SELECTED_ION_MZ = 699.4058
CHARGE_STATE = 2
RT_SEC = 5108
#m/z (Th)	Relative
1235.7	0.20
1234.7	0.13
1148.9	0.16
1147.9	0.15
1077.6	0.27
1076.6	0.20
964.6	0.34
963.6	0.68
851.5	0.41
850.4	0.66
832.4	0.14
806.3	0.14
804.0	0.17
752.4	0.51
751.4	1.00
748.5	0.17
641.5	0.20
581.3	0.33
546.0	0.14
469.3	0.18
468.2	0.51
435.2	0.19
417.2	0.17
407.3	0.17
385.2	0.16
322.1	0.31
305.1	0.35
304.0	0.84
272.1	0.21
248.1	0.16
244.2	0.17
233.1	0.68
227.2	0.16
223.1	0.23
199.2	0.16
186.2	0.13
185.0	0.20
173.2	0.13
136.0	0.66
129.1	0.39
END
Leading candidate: YSALLVGIIYGTK (almost certain, 99%)
PTMs: none | Elemental formula: C67H108N14O18 | Calculated monoisotopic mass: 1396.7966 Da | Mass error: +0.3 ppm | Bonds covered: 8 of 12 | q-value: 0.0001 | Protein match: ATP synthase F(0) complex subunit e, mitochondrial (XELAEV_18009743mg, A0A974DU63) | Position in protein: 16-28 | Protein's organism: Xenopus laevis | Observed mass: 1396.797 Da
Fragment assignments: 129.1 y1-18 | 223.1 a2 | 233.1 b2-18 | 248.1 y2 | 304.0 b3-18 | 322.1 b3 | 407.3 a4 | 417.2 b4-18 | 435.2 b4 | 468.2 y4 | 469.3 y4 iso1 | 581.3 y5 | 751.4 y7 | 752.4 y7 iso1 | 832.4 y8-18 | 850.4 y8 | 851.5 y8 iso1 | 963.6 y9 | 964.6 y9 iso1 | 1076.6 y10 | 1234.7 y12

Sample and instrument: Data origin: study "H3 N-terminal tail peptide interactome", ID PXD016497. The sample under study is from Xenopus laevis. Proteins were cut into peptides with trypsin. The mass spectrometer used was Orbitrap Fusion, with HCD as the fragmentation method. Fragment tolerance: 0.5 m/z.